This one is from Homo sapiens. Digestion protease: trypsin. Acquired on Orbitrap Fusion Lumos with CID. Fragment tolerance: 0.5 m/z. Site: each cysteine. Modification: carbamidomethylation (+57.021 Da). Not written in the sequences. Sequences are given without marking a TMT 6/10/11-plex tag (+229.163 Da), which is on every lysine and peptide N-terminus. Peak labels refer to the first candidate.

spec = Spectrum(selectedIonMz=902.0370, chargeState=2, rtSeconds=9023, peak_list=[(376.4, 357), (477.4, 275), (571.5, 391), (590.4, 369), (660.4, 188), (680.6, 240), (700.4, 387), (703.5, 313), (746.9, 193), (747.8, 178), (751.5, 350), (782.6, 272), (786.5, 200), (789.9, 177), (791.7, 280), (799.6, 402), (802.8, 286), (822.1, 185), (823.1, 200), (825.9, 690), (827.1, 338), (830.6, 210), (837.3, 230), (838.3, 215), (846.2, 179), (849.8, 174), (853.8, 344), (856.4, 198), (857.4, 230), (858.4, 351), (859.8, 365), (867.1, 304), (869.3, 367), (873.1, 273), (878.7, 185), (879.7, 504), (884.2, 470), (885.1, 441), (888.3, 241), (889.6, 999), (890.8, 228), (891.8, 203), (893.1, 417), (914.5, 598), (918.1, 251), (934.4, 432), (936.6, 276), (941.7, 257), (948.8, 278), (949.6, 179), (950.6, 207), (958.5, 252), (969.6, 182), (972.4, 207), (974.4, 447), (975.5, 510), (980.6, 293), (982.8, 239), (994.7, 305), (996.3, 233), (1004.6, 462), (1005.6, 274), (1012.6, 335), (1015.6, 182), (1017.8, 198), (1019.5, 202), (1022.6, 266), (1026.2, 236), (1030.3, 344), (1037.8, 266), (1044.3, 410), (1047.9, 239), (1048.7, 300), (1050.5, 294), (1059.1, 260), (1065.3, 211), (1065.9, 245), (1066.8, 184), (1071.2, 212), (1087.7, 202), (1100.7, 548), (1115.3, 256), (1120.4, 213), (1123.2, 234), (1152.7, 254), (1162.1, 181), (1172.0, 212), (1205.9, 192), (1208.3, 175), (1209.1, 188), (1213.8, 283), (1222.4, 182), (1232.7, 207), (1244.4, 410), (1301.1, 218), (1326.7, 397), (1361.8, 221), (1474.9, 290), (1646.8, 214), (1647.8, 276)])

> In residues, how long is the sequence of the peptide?
11 residues long.

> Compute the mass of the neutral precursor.
1802.059 Da, calculated as (m/z − 1.00728) × 2.

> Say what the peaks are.
376.4 (y1 +K) | 477.4 (y2 +T) | 590.4 (y3 +I) | 703.5 (y4 +L) | 889.6 (y5 +W) | 1004.6 (y6 +D) | 1232.7 (y8 +EV) | 1361.8 (y9 +E) | 1474.9 (y10 +L) | 571.5 (b3 +VLE) | 700.4 (b4 +E) | 799.6 (b5 +V) | 914.5 (b6 +D) | 1100.7 (b7 +W) | 1213.8 (b8 +L) | 1326.7 (b9 +I) | 893.1 (precursor-H2O(2+)) | 1005.6 (y6 M+1)

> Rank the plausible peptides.
VLEEVDWLITK
Confidence: 99%

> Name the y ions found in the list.
y1, y2, y3, y4, y5, y6, y8, y9 and y10.

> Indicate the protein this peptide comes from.
Fanconi anemia group I protein (FANCI, Q9NVI1), residues 1095 to 1105.

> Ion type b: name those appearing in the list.
b3, b4, b5, b6, b7, b8 and b9.